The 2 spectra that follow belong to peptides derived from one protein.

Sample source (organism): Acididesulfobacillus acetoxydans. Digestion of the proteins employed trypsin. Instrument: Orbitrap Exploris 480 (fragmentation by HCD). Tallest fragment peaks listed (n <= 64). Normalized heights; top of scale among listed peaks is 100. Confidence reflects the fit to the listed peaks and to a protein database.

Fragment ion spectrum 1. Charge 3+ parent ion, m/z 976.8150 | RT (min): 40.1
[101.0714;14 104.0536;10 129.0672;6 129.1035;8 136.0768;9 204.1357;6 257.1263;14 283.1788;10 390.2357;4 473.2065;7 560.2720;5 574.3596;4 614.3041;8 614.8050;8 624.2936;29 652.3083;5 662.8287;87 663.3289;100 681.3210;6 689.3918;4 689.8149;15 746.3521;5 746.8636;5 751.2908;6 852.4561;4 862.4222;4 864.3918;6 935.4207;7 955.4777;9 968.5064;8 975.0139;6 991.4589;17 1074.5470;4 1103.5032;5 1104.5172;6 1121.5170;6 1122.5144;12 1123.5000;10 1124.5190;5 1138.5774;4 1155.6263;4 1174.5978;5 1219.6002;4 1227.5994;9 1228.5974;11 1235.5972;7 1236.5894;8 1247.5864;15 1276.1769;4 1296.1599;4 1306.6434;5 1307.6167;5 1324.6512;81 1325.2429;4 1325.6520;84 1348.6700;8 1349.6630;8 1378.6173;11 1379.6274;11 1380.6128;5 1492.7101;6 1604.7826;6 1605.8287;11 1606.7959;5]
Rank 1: AGQPGKMGLDYEMLLPPYDYDLASVGK
ID confidence: 0.99
Marked peaks: 101.0714 [a2+] | 104.0536 [M immonium] | 129.0672 [b2+] | 129.1035 [y1-H2O+] | 136.0768 [Y immonium] | 204.1357 [y2+] | 257.1263 [b3+] | 283.1788 [internal PGK] | 390.2357 [y4+] | 473.2065 [internal PPYD] | 574.3596 [y6+] | 614.3041 [y11++] | 614.8050 [y11++ 13C] | 624.2936 [b12++] | 662.8287 [y12++] | 663.3289 [y12++ 13C] | 689.3918 [y7+] | 689.8149 [b13++] | 746.3521 [b14++] | 852.4561 [y8+] | 955.4777 [b10+] | 1227.5994 [y11+] | 1228.5974 [y11+ 13C] | 1247.5864 [b12+] | 1306.6434 [y12-H2O+] | 1307.6167 [y12-NH3+] | 1324.6512 [y12+] | 1325.6520 [y12+ 13C] | 1378.6173 [b13+] | 1379.6274 [b13+ 13C] | 1604.7826 [b15+]

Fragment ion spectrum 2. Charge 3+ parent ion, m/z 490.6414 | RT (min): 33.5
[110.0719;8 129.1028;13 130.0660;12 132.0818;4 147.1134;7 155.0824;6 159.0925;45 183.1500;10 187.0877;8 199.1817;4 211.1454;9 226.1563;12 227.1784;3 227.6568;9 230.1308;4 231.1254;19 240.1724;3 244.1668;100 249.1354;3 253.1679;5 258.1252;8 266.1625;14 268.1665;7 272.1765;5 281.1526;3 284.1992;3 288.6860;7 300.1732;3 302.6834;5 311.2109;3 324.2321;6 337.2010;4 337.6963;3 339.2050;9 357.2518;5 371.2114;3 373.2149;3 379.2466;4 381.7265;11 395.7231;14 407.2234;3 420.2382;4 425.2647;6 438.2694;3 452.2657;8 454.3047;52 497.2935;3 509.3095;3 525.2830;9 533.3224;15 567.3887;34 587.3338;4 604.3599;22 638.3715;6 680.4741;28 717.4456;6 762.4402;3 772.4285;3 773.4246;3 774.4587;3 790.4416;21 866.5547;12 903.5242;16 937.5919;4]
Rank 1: KHPGIAWLLPIPK
ID confidence: 0.99
Marked peaks: 110.0719 [H immonium] | 129.1028 [y1-H2O+] | 147.1134 [y1+] | 155.0824 [internal PG] | 159.0925 [W immonium] | 183.1500 [internal LP-CO] | 199.1817 [internal LL-CO] | 211.1454 [internal LP] | 226.1563 [y2-H2O+] | 227.1784 [internal LL] | 227.6568 [y4++] | 230.1308 [internal AW-CO] | 244.1668 [y2+] | 249.1354 [b2-NH3+] | 258.1252 [internal AW] | 266.1625 [b2+] | 268.1665 [internal PGI] | 272.1765 [internal WL-CO] | 284.1992 [y5++] | 300.1732 [internal WL] | 302.6834 [b6++] | 324.2321 [internal LLP] | 339.2050 [internal PGIA] | 357.2518 [y3+] | 371.2114 [internal IAW] | 395.7231 [b7++] | 420.2382 [b4+] | 425.2647 [y7-NH3++] | 452.2657 [b8++] | 454.3047 [y4+] | 525.2830 [internal PGIAW] | 533.3224 [b5+] | 567.3887 [y5+] | 587.3338 [b6-NH3+] | 604.3599 [b6+] | 638.3715 [internal PGIAWL] | 680.4741 [y6+] | 762.4402 [a7+] | 772.4285 [b7-H2O+] | 790.4416 [b7+] | 866.5547 [y7+] | 903.5242 [b8+] | 937.5919 [y8+]

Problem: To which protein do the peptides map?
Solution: Cytochrome-c oxidase (DEACI_0711, A0A8S0WEF1).

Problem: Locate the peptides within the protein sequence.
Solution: AGQPGKMGLDYEMLLPPYDYDLASVGK (217-243), KHPGIAWLLPIPK (307-319).

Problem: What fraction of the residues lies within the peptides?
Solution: They cover 6% of the protein, 40 of its 627 residues.